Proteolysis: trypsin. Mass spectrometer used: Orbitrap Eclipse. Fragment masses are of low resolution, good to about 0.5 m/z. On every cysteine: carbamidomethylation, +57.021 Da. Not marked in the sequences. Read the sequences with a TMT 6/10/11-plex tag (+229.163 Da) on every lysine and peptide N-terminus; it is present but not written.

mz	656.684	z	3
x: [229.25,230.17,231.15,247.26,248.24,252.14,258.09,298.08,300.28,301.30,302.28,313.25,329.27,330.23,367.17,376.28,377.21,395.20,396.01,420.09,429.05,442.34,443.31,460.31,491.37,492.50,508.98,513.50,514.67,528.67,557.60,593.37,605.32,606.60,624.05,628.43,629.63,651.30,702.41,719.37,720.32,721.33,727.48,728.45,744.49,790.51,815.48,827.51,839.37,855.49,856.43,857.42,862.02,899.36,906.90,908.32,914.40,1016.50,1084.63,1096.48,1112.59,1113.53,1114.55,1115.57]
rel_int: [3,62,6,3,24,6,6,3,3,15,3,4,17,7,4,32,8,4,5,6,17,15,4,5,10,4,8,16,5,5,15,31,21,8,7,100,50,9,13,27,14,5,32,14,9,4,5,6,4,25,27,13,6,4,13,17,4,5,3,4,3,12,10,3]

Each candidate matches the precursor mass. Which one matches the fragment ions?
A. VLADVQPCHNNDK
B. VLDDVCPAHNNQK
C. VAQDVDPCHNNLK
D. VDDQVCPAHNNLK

Chosen: A (VLADVQPCHNNDK). Matches among the b and y ions: 17 for A, 5 for B, 7 for C and 4 for D.

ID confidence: 99%
Fragment assignments: 376.28 y_1+ +K, 491.37 y_2+ +D, 605.32 y_3+ +N, 719.37 y_4+ +N, 856.43 y_5+ +H, 1016.50 y_6+ +C, 508.98 y_6++, 1113.53 y_7+ +P, 557.60 y_7++, 329.27 b_1+ +V, 442.34 b_2+ +L, 513.50 b_3+ +A, 628.43 b_4+ +D, 727.48 b_5+ +V, 855.49 b_6+ +Q, 1112.59 b_8+ +PC, 702.41 y_4-NH3+, 1096.48 y_7-NH3+, 301.30 a_1+, 377.21 y_1+ isotope, 443.31 b_2+ isotope, 492.50 y_2+ isotope, 514.67 b_3+ isotope, 720.32 y_4+ isotope, 857.42 y_5+ isotope, 1114.55 y_7+ isotope